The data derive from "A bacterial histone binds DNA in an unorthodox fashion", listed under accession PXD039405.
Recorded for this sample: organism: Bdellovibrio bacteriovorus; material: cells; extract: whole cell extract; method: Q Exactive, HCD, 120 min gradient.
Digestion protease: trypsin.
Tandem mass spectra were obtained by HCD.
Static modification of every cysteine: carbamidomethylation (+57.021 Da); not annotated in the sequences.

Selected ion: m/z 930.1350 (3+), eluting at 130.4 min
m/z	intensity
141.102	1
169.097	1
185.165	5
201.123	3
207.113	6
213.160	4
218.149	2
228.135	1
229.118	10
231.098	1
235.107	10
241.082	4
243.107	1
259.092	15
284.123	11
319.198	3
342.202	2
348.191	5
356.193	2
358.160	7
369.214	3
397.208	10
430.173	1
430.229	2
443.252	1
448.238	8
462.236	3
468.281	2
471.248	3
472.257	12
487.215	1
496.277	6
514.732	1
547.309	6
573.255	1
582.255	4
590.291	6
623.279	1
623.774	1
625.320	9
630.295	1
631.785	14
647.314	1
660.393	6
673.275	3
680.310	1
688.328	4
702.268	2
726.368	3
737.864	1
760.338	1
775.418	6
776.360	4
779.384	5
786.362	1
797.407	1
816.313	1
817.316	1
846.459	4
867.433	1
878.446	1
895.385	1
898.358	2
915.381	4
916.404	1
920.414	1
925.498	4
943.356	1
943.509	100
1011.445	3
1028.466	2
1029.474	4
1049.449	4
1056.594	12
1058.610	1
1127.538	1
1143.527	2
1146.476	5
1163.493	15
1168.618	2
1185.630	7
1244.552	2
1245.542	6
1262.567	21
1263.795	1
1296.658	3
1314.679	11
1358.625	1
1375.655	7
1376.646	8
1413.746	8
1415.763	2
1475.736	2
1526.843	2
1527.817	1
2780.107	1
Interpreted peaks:
y2 +AK	218.15
y3 +T	319.20
y4 +E	448.24
y5 +V	547.31
y6 +L	660.39
y7 +D	775.42
y8 +A	846.46
y9 +P	943.51
y9^2	472.26
y10 +I	1056.59
y11 +E	1185.63
y12 +E	1314.68
y13 +V	1413.75
y14 +L	1526.84
b2 +AY	235.11
b3 +I	348.19
b4 +N	462.24
b5 +Q	590.29
b6 +G	647.31
b7 +E	776.36
b9 +SG	920.41
b10 +E	1049.45
b11 +N	1163.49
b12 +V	1262.57
b13 +L	1375.66
y2-NH3	201.12
y4-H2O	430.23
y9-H2O	925.50
y11-NH3	1168.62
y12-H2O	1296.66
b6-NH3	630.30
b11-NH3	1146.48
b12-H2O	1244.55
b12-NH3	1245.54
b13-NH3	1358.63
a2	207.11
int. PA-CO	141.10
int. PA	169.10
int. VL-CO	185.17
int. VL	213.16
int. IN	228.14
int. VE	229.12
int. ET	231.10
int. EE-H2O	241.08
int. NQ	243.11
int. EE	259.09
int. PAD	284.12
int. LVE	342.20
int. INQ	356.19
int. VEE	358.16
int. IPAD	397.21
int. LVET	443.25
int. LVEE	471.25
int. PADLV	496.28
int. PADLVE	625.32
b13 isotope	1376.65
Candidates, best first:
- AYINQGESGENVLVEEIPADLVETAK [0.99]
Formula: C121H194N30O45
Calculated mass: 2787.3814 Da
Precursor mass error: +0.6 ppm
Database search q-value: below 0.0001
Protein: Elongation factor G 2 (fusA2, Q6MP77)
Position in protein: 186-211
Taxon: Bdellovibrio bacteriovorus
Precursor neutral mass: 2787.383 Da
Residues the ladder does not order: A1-Y2, S8-G9, A25-K26